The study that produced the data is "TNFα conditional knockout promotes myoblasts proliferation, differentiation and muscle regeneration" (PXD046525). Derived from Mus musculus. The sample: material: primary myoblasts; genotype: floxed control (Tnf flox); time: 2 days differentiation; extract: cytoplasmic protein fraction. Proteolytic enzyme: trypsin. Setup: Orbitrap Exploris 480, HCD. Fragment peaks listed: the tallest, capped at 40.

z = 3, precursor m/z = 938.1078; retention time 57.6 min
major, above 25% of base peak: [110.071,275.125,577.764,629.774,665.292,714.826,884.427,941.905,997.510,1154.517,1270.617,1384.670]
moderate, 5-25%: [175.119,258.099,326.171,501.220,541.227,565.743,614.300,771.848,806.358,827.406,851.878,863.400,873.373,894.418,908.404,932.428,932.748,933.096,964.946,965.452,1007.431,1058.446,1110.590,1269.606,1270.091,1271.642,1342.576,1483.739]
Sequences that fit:
  HHLTSC[Carbamidomethyl]HQEQAVNC[Carbamidomethyl]LLGNVFYER: 99%
Mods: carbamidomethylation on C6 and carbamidomethylation on C14 | Monoisotopic mass: 2811.2970 Da | Explained intensity: 64% | Backbone bonds with an ion: 14 of 22 | Organism: Mus musculus | Observed mass: 2811.302 Da
Explained peaks: immonium H = 110.071 | y1 = 175.119 | b2 = 275.125 | b8++ = 501.220 | b9++ = 565.743 | y4 = 614.300 | b10++ = 629.774 | b11++ = 665.292 | b12++ = 714.826 | b13++ = 771.848 | y6 = 827.406 | b7 = 873.373 | y7 = 884.427 | b15++ = 908.404 | precursor-NH3+++ = 932.428 | b16++ = 964.946 | b16++ iso1 = 965.452 | y8 = 997.510 | y9 = 1110.590 | y21++ = 1269.606 | y10 = 1270.617 | y11 = 1384.670 | y12 = 1483.739